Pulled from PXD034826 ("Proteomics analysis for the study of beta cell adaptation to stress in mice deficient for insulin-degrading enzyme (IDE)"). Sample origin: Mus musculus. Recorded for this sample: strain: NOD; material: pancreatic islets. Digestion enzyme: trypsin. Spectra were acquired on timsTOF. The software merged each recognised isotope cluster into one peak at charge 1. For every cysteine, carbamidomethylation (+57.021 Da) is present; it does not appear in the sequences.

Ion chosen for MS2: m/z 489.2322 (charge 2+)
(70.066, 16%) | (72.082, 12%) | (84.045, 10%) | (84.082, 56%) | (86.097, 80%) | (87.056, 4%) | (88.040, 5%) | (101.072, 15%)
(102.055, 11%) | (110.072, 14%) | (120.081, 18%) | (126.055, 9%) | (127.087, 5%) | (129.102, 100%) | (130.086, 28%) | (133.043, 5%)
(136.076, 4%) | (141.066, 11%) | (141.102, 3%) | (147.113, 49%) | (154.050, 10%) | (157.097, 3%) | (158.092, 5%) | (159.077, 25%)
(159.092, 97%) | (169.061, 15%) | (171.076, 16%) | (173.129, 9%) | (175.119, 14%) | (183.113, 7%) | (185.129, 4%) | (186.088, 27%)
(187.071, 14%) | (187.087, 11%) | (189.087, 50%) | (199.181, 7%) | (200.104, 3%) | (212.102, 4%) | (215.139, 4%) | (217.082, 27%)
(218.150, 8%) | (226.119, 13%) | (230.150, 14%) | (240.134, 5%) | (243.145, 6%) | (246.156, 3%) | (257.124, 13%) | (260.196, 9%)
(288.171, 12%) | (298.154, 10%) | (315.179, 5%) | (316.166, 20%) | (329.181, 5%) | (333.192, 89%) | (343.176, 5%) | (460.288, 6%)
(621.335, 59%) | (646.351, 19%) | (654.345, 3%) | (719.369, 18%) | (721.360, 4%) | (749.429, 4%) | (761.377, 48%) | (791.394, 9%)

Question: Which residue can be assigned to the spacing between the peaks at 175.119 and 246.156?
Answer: Peak-to-peak difference 71.037; matches alanine (A), residue mass 71.037.

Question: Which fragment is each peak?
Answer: 175.12 = y1, 246.16 = y2, 460.29 = y4, 646.35 = y6, 761.38 = y7, 217.08 = b2, 158.09 = y1-NH3, 189.09 = a2, 84.05 = Imm-E-H2O, 86.10 = Imm-L/I, 88.04 = Imm-D, 102.06 = Imm-E

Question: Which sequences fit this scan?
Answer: SEDGETLAR
Confidence: firm, 99%
Runners-up: none

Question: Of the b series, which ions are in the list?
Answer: b2.